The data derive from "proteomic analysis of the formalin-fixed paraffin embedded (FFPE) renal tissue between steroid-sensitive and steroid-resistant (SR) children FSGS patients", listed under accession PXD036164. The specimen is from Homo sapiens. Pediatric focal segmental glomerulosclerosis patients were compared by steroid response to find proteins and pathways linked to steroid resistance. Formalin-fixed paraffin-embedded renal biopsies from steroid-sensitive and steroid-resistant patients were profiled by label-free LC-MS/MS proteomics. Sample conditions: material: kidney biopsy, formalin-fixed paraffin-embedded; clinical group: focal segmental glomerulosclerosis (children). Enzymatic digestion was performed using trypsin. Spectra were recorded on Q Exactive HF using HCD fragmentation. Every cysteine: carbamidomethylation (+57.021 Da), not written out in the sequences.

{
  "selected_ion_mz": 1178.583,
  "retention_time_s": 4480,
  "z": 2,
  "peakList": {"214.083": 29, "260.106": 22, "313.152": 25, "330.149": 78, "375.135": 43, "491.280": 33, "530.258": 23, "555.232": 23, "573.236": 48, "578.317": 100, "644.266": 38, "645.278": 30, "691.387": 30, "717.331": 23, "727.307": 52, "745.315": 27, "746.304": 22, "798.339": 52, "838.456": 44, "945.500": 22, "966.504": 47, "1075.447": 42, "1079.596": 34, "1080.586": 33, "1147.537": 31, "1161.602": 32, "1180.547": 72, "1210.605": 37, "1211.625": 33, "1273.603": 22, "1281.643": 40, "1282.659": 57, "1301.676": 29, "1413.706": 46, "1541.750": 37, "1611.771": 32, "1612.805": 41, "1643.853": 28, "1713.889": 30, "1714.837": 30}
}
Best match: [Formyl]-VAMQDATAQMAMLQFISSGLSK, probability 40%
Fragment annotation: y6+ = 578.317, b3+ = 330.149, b7-H2O+ = 727.307, b8-H2O+ = 798.339, b5+ = 573.236, y9+ = 966.504, y8+ = 838.456, b10+ = 1075.447, b6+ = 644.266, y10+ = 1079.596, y5+ = 491.280, y7+ = 691.387, b7+ = 745.315, b5-H2O+ = 555.232